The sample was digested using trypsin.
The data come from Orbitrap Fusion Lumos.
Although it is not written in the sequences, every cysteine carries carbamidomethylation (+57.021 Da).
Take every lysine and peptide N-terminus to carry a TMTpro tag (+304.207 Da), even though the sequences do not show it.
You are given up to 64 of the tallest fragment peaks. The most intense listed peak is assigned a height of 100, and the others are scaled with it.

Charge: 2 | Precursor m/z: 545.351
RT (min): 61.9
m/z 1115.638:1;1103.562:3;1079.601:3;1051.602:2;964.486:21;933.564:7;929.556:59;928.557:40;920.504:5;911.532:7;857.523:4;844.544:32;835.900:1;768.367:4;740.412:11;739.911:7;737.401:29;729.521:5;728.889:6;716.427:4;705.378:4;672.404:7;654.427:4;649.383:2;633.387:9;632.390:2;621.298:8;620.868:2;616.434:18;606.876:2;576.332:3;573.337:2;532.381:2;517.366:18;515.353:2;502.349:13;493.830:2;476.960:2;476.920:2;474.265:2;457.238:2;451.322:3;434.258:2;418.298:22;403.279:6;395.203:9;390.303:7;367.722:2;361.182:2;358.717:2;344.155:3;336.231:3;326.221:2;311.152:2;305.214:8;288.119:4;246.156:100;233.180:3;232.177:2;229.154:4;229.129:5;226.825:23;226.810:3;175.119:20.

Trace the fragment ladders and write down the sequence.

Precursor neutral mass is 1088.687 Da (m/z 545.351, charge state 2+).

y ladder as read from the C-terminus, with water plus a proton (19.018) as the base:
y1 175.119: +156.101 = R
y2 246.156: +71.037 = A
y3 361.182: +115.026 = D
y4 474.265: +113.083 = L/I
y5 573.337: +99.072 = V
y6 672.404: +99.067 = V
The last y ion falls 417.29 short of MH+, which corresponds to L/I with the terminal +304.21

b-ion series, N-terminus onward, starting at 1.007 (a proton):
b1 418.298: +417.291 = L/I with the terminal +304.21
b2 517.366: +99.068 = V
b3 616.434: +99.068 = V
b4 729.521: +113.087 = L/I
b5 844.544: +115.023 = D
From: last b ion; to: whole peptide (MH+ - H2O); difference: 227.14 = a gap consistent with A + R, or L/I + N, or Q + V

This spectrum was matched to IVVIDAR, which has a computed mass of 1088.688 Da. Telling L from I takes more than these masses.

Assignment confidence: 0.99
Fragment assignments: 175.119 -> y1 | 229.129 -> y2-NH3 | 246.156 -> y2 | 305.214 -> whole tag | 344.155 -> y3-NH3 | 361.182 -> y3 | 390.303 -> a1 | 418.298 -> b1 | 457.238 -> y4-NH3 | 474.265 -> y4 | 517.366 -> b2 | 573.337 -> y5 | 616.434 -> b3 | 672.404 -> y6 | 729.521 -> b4 | 844.544 -> b5